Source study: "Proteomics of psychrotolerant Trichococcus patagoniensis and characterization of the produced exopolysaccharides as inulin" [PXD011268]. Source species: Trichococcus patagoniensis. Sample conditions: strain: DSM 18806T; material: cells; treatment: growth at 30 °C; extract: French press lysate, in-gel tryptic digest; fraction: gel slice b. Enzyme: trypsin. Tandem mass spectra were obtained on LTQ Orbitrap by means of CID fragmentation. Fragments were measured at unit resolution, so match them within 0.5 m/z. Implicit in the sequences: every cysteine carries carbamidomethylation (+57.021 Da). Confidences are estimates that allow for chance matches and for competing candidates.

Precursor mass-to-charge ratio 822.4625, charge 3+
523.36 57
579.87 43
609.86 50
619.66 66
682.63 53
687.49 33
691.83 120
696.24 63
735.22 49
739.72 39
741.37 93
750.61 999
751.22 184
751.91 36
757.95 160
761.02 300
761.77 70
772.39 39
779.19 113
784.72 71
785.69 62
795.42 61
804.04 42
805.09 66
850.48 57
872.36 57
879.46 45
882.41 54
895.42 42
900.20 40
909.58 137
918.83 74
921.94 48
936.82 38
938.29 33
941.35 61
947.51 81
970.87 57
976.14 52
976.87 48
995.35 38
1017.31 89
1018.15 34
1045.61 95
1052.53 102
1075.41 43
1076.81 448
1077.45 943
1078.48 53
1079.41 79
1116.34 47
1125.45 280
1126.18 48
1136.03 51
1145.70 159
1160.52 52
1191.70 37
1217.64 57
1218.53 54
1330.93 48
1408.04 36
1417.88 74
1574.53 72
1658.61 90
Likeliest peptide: LAKPDVAIITLIGDSHLEFLGSR
How sure: fairly confident
Next best: none
Mods: none
Bond coverage: 7 of 22
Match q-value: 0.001
Protein: UDP-N-acetylmuramoyl-tripeptide--D-alanyl-D-alanine ligase (murF, A0A2T5IF31)
Protein's organism: Trichococcus patagoniensis
Peak annotations:
523.36 y9++
761.02 y21+++
779.19 y22-H2O+++ or y22-NH3+++
879.46 b17++
1017.31 b19++
1045.61 y9
1077.45 y20++
1160.52 y10
1217.64 y11
1218.53 y11 isotope